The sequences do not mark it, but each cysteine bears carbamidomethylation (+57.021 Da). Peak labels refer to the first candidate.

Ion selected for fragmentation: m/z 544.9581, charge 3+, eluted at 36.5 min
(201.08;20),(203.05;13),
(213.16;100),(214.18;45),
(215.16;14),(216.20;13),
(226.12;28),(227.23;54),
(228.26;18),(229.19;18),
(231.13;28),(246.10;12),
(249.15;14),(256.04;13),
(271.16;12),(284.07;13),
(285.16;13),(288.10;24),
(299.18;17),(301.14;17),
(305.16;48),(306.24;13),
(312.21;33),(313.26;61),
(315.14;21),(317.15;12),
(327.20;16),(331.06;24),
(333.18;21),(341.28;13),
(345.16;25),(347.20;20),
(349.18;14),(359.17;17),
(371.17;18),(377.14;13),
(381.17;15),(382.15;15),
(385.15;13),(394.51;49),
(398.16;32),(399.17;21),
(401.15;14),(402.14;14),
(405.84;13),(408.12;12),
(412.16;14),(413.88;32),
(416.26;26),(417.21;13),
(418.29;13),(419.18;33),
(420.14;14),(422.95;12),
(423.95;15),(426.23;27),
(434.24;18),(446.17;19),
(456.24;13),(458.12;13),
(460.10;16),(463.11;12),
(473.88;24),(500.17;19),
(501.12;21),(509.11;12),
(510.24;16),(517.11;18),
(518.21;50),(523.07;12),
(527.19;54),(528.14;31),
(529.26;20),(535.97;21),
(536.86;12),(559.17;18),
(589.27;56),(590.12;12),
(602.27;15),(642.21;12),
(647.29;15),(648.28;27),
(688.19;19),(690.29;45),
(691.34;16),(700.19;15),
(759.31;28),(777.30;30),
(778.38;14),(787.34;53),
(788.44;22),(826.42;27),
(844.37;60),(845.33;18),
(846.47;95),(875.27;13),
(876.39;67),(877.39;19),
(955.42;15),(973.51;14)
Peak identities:
m/z 227.23: b2
m/z 288.10: y3-NH3
m/z 305.16: y3
m/z 394.51: y8²⁺
m/z 401.15: y4-H2O
m/z 402.14: y4-NH3
m/z 412.16: b5
m/z 419.18: y4
m/z 518.21: y5
m/z 559.17: b6
m/z 589.27: y6
m/z 590.12: y6 isotope
m/z 690.29: y7
m/z 691.34: y7 isotope
m/z 787.34: y8
m/z 788.44: y8 isotope
m/z 844.37: y9
m/z 845.33: y9 isotope
m/z 846.47: b9
m/z 973.51: y10
Peptide call: LIAGGFTEGPTAVNSAK
Chance of being right: 0.99
Alternative assignments: -
Theoretical neutral mass: 1631.8519 Da
Mass error: +0.4 ppm
Share of listed intensity explained: 30%
Taxon: Bacillus subtilis
Observed mass: 1631.852 Da

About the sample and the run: The sample under study is from Bacillus subtilis subsp. subtilis NCIB 3610 = ATCC 6051 = DSM 10. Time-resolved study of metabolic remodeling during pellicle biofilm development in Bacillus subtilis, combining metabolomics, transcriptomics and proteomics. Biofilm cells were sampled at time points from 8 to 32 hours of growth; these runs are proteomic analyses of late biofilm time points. Recorded for this sample: strain: NCIB 3610; material: pellicle biofilm cells; time: 28 h. Enzyme: trypsin. Acquired with HCD fragmentation. Expect fragment mass errors of up to 0.5 m/z.